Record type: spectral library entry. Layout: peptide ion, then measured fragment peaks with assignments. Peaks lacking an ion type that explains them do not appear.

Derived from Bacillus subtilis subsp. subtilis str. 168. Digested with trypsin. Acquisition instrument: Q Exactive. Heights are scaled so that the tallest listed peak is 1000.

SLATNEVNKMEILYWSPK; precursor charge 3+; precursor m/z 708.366
  102.055; 22 [imm(E)]
  104.053; 25 [imm(M)]
  129.102; 120 [y1-H2O+]
  130.086; 28 [y1-NH3+]
  136.076; 70 [imm(Y)]
  145.097; 14 [internal AT-CO]
  147.113; 78 [y1+]
  159.092; 51 [imm(W)]
  173.094; 38 [internal AT]
  173.129; 1000 [a2+]
  199.181; 69 [internal IL-CO]
  201.124; 348 [b2+]
  216.097; 34 [internal TN]
  226.082; 13 [internal NE-H2O]
  226.156; 45 [y2-H2O+]
  227.176; 67 [internal IL]
  243.146; 40 [internal NK]
  244.094; 40 [internal NE]
  244.166; 282 [y2+]
  272.160; 78 [b3+]
  287.137; 13 [internal ATN]
  331.198; 210 [y3+]
  343.160; 21 [internal NEV]
  345.139; 23 [internal TNE]
  350.149; 14 [internal YW]
  355.197; 13 [b4-H2O+]
  373.208; 16 [b4+]
  416.177; 36 [internal ATNE]
  444.209; 13 [internal TNEV]
  487.253; 12 [b5+]
  499.268; 13 [y4-H2O+]
  517.277; 83 [y4+]
  599.269; 13 [b6-NH3+]
  680.342; 147 [y5+]
  793.426; 124 [y6+]
  867.436; 13 [y14-NH3++]
  906.506; 69 [y7+]
  957.502; 15 [b9+]
  1035.551; 83 [y8+]
  1166.589; 93 [y9+]
  1217.583; 37 [b11+]
  1294.690; 28 [y10+]
  1408.718; 37 [y11+]
  1750.894; 27 [y14+]
  1851.930; 76 [y15+]
  1904.957; 57 [y16-H2O+]
  1922.974; 139 [y16+]
Match confidence: 99%

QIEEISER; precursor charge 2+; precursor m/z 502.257
  101.071; 148 [a1+]
  102.055; 328 [imm(E)]
  158.092; 48 [y1-NH3+]
  175.119; 619 [y1+]
  214.155; 584 [a2+]
  217.084; 77 [internal SE]
  224.139; 225 [b2-H2O+]
  225.123; 268 [b2-NH3+]
  241.082; 139 [internal EE-H2O]
  242.150; 99 [b2+]
  259.091; 211 [internal EE]
  304.160; 72 [y2+]
  353.183; 68 [b3-H2O+]
  354.165; 150 [b3-NH3+]
  391.193; 734 [y3+]
  504.279; 562 [y4+]
  633.324; 459 [y5+]
  744.349; 219 [y6-H2O+]
  762.361; 1000 [y6+]
  875.446; 128 [y7+]
Match confidence: 99%